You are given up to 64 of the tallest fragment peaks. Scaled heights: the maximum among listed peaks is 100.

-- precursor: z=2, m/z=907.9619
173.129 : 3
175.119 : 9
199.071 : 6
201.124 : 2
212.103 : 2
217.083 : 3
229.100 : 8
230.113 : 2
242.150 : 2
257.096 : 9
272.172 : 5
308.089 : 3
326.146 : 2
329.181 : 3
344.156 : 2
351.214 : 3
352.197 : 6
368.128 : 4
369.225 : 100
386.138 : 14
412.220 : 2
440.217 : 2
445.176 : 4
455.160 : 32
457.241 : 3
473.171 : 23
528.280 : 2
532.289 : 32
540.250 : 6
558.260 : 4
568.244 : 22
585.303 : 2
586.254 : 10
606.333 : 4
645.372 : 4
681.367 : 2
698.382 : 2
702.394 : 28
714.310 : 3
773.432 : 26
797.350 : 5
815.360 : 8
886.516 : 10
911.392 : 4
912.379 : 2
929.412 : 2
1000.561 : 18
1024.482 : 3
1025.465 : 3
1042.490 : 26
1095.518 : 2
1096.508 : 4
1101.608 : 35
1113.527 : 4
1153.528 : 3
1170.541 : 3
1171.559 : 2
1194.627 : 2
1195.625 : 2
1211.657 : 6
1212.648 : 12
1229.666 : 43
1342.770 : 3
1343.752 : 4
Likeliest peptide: C[Pyro-carbamidomethyl]LESIQTNLAGLYPPR 75%
Neutral mass: 1813.909 Da
What each peak is:
173.129 : 3 [internal-SI-CO]
175.119 : 9 [y1]
199.071 : 6 [internal-ES-H2O]
201.124 : 2 [internal-SI]
212.103 : 2 [internal-QT-H2O]
217.083 : 3 [internal-ES]
229.100 : 8 [a2]
230.113 : 2 [internal-QT]
242.150 : 2 [internal-IQ]
257.096 : 9 [b2]
272.172 : 5 [y2]
308.089 : 3 [?]
326.146 : 2 [internal-QTN-H2O]
329.181 : 3 [internal-SIQ]
344.156 : 2 [internal-QTN]
351.214 : 3 [y3-H2O]
352.197 : 6 [y3-NH3]
368.128 : 4 [b3-H2O]
369.225 : 100 [y3]
386.138 : 14 [b3]
412.220 : 2 [?]
440.217 : 2 [?]
445.176 : 4 [a4]
455.160 : 32 [b4-H2O]
457.241 : 3 [internal-IQTN]
473.171 : 23 [b4]
528.280 : 2 [?]
532.289 : 32 [y4]
540.250 : 6 [?]
558.260 : 4 [a5]
568.244 : 22 [b5-H2O]
585.303 : 2 [?]
586.254 : 10 [b5]
606.333 : 4 [y11-H2O++]
645.372 : 4 [y5]
681.367 : 2 [?]
698.382 : 2 [?]
702.394 : 28 [y6]
714.310 : 3 [b6]
773.432 : 26 [y7]
797.350 : 5 [b7-H2O]
815.360 : 8 [b7]
886.516 : 10 [y8]
911.392 : 4 [b8-H2O]
912.379 : 2 [b8-NH3]
929.412 : 2 [b8]
1000.561 : 18 [y9]
1024.482 : 3 [b9-H2O]
1025.465 : 3 [b9-NH3]
1042.490 : 26 [b9]
1095.518 : 2 [b10-H2O]
1096.508 : 4 [b10-NH3]
1101.608 : 35 [y10]
1113.527 : 4 [b10]
1153.528 : 3 [b11-NH3]
1170.541 : 3 [b11]
1171.559 : 2 [?]
1194.627 : 2 [?]
1195.625 : 2 [?]
1211.657 : 6 [y11-H2O]
1212.648 : 12 [y11-NH3]
1229.666 : 43 [y11]
1342.770 : 3 [?]
1343.752 : 4 [?]

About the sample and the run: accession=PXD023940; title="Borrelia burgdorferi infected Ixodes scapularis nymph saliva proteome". The study identifies saliva proteins secreted by Ixodes scapularis nymph ticks, uninfected or infected with Borrelia burgdorferi, to find candidates linked to Lyme disease transmission. Saliva was collected non-invasively from unfed nymphs, from nymphs fed on rabbits every 12 h through 72 h, and from replete-fed nymphs. Each time point was analysed by LC-MS/MS in triplicate. Experimental condition: organism: Ixodes scapularis; material: saliva. Digested with trypsin. The instrument in this experiment was Q Exactive.